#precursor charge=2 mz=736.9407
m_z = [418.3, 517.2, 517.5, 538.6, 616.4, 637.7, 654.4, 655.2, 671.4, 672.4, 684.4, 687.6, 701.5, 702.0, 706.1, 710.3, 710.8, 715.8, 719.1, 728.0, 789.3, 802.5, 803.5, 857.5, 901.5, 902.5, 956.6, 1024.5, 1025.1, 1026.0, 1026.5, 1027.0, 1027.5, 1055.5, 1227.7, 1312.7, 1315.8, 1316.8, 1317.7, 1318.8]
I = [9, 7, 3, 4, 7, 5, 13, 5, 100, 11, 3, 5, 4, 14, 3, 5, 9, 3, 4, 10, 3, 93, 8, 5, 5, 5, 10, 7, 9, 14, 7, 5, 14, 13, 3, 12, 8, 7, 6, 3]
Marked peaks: 671.4 (y7), 857.5 (y9), 956.6 (y10), 1055.5 (y11), 418.3 (b1), 517.2 (b2), 616.4 (b3), 687.6 (b4), 802.5 (b5), 654.4 (y7-17), 728.0 (p-18^2+), 655.2 (y7-17 iso1), 672.4 (y7 iso1), 803.5 (b5 iso1)
Shortlist:
1) (tmtpro)-LVVADPLGAGTR, 90%
Chemical formula: C59[13C]7H114N16[15N]2O19
Share of listed intensity explained: 64%
Bond coverage: 5 of 11
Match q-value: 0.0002
Order not fixed by the main ion series: P6-R12

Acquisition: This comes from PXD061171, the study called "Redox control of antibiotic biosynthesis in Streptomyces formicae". The specimen is from Streptomyces formicae. Sample details: material: whole-cell biomass; medium: SFM agar; time: 5 days growth. Peptides were generated by digestion with trypsin. Instrument used: Orbitrap Eclipse. Fragmentation used: CID. Expect fragment mass errors of up to 0.5 m/z.